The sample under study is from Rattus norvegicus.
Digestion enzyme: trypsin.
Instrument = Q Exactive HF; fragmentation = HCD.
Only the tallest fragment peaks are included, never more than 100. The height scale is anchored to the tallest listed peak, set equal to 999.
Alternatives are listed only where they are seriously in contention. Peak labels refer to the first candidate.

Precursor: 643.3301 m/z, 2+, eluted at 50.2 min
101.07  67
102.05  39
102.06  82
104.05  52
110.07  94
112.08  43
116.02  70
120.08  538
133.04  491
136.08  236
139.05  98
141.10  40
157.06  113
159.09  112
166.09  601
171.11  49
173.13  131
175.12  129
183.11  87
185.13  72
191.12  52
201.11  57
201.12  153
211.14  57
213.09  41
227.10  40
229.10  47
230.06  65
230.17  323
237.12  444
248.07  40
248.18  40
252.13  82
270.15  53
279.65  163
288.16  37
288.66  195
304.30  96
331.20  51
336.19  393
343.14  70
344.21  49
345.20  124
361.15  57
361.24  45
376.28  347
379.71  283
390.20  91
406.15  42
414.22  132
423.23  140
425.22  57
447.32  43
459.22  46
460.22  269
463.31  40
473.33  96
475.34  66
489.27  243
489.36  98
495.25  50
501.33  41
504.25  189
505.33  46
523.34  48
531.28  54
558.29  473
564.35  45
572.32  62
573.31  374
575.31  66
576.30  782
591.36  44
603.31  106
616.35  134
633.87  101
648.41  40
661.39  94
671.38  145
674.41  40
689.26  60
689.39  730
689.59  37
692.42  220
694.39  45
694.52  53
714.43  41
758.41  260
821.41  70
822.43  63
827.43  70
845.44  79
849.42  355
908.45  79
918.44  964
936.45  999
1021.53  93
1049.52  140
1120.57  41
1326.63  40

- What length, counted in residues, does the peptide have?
  The peptide is 9 residues long.

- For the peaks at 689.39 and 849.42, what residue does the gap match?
  gap=160.03; residue=cysteine (C) with carbamidomethylation; residue mass=160.03

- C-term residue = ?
  Phenylalanine, written F.

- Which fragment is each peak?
  166.09 → y1 +F
237.12 → y2 +A
390.20 → b1 +(+229.16)-C(+57.02)
489.27 → b2 +V
576.30 → b3 +S
689.39 → b4 +I
849.42 → b5 +C(+57.02)
936.45 → b6 +S
1120.57 → b8 +LA
558.29 → b3-H2O
671.38 → b4-H2O
918.44 → b6-H2O
661.39 → a4
908.45 → a6
173.13 → SI-CO internal
183.11 → SI-H2O internal
185.13 → LA internal
201.12 → SI internal
230.06 → C(+57.02)S-H2O internal
248.07 → C(+57.02)S internal
343.14 → SIC(+57.02)-H2O internal
361.15 → SIC(+57.02) internal
460.22 → VSIC(+57.02) internal
120.08 → immonium F
133.04 → immonium C(cam)
230.17 → intact tag

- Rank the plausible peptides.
  (+229.16)-C(+57.02)VSIC(+57.02)SLAF
Assignment confidence: confident